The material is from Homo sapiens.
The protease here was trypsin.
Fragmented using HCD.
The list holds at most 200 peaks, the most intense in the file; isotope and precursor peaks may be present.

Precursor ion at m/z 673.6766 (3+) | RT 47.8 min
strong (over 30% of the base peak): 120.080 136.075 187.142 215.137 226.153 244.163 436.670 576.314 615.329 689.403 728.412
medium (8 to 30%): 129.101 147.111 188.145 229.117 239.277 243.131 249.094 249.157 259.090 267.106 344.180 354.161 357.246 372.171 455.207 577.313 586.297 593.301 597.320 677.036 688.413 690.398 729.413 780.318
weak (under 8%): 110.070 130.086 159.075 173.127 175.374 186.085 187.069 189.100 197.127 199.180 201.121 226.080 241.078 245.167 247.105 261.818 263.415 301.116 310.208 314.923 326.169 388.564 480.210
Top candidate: TLEELYLDANQIEELPK via the M+1 peak
Estimated confidence: 0.90
Modifications: none
Elemental formula: C90H144N20O32
Monoisotopic mass: 2017.0256 Da
Backbone bonds with an ion: 8 of 16
Observed mass: 2018.008 Da (M+1 peak)
Residues whose order the peaks leave open: T1-L2, E4-L5, Y6-Q11
Identified fragments: 129.101 y1-H2O, 130.086 y1-NH3, 136.075 imm Y, 147.111 y1, 159.075 DA-CO internal, 186.085 AN internal, 187.069 DA internal, 187.142 a2, 188.145 a2 13C, 197.127 b2-H2O, 201.121 LD-CO internal, 215.137 b2, 226.153 y2-H2O, 229.117 LD internal, 241.078 EE-H2O internal, 243.131 LE internal, 244.163 y2, 245.167 y2 13C, 259.090 EE internal, 326.169 b3-H2O, 344.180 b3, 354.161 LEE-H2O internal, 357.246 y3, 372.171 LEE internal, 455.207 b4-H2O, 586.297 b5, 597.320 y5-H2O, 615.329 y5, 728.412 y6, 729.413 y6 13C